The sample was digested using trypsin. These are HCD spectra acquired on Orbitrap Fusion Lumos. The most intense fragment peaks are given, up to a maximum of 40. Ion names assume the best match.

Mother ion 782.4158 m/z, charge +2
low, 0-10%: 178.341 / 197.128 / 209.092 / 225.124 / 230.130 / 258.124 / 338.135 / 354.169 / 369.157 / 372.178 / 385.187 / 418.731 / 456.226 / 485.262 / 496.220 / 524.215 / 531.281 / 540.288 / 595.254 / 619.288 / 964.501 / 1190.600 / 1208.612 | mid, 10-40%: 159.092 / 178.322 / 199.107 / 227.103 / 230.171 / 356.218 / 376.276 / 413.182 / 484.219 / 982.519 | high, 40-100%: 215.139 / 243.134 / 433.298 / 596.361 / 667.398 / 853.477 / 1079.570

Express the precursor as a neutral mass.
1562.817 Da. Working: subtract the proton mass 1.00728 from the m/z, then multiply by 2.

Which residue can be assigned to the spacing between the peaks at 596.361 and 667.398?
For a gap of 71.037, the match is alanine (A), with residue mass 71.037.

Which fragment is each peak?
376.276: y1+ +K(+229.16), 433.298: y2+ +G, 596.361: y3+ +Y, 667.398: y4+ +A, 853.477: y5+ +W, 982.519: y6+ +E, 1079.570: y7+ +P, 540.288: y7++, 1208.612: y8+ +E, 243.134: b2+ +LE, 356.218: b3+ +I, 485.262: b4+ +E, 418.731: y5-NH3++, 964.501: y6-H2O+, 531.281: y7-H2O++, 1190.600: y8-H2O+, 225.124: b2-H2O+, 215.139: a2+, 199.107: internal EP-CO, 209.092: internal EP-H2O, 227.103: internal EP, 230.130: internal WA-CO, 258.124: internal WA, 354.169: internal EIE-H2O, 372.178: internal EIE, 413.182: internal PEW, 484.219: internal PEWA, 159.092: immonium W, 230.171: cleaved tag

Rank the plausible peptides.
LEIEPEWAYGK(+229.16)
Assignment confidence: very high, 99%

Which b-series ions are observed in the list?
b2, b3 and b4.